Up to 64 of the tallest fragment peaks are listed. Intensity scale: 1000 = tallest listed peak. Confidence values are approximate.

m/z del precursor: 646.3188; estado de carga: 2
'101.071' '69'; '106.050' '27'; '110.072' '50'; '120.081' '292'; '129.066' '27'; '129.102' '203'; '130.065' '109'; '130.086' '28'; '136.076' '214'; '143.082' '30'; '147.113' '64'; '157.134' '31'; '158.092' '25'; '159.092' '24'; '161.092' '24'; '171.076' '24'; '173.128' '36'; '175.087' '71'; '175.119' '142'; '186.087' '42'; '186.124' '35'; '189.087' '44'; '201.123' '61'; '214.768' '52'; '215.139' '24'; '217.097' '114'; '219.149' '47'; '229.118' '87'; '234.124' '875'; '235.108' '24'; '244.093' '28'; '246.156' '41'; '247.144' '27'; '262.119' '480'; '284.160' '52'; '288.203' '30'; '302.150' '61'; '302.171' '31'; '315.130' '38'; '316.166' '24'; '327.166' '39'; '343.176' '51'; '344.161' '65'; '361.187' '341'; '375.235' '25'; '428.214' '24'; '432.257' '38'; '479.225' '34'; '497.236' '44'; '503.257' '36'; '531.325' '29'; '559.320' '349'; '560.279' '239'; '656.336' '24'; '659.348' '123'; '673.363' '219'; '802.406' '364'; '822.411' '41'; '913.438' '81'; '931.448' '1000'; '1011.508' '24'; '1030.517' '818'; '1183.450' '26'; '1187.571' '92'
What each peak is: 175.119 (y1 +R), 288.203 (y2 +L), 375.235 (y3 +S), 559.320 (y5 +PS), 673.363 (y6 +N), 802.406 (y7 +E), 931.448 (y8 +E), 1030.517 (y9 +V), 262.119 (b2 +NF), 361.187 (b3 +V), 158.092 (y1-NH3), 656.336 (y6-NH3), 913.438 (y8-H2O), 343.176 (b3-H2O), 344.161 (b3-NH3), 234.124 (a2), 173.128 (internal SL-CO), 201.123 (internal SL), 219.149 (internal FV-CO), 229.118 (internal VE), 244.093 (internal EN), 247.144 (internal FV), 120.081 (F immonium)
Peptide: NFVEENPSSLR 0.99
Modified residues: none | Molecular formula: C55H86N16O20 | Calculated monoisotopic mass: 1290.6204 Da | Error: +2.0 ppm | Matched intensity: 70% | Observed mass: 1290.623 Da

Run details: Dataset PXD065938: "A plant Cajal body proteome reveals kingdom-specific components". The sample was prepared from Nicotiana benthamiana. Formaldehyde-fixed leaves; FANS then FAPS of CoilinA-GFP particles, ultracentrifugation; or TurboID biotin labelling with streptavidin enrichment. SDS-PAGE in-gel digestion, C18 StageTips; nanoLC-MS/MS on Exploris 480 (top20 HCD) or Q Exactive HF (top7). Sample conditions: material: leaf; extract: streptavidin-enriched biotinylated proteins; treatment: biotin labelling; method: Q Exactive HF, top7; pooled peak list. Proteins were proteolysed with trypsin. The peak lists were processed by MaxQuant, which moves fragments of known charge to their 1+ m/z.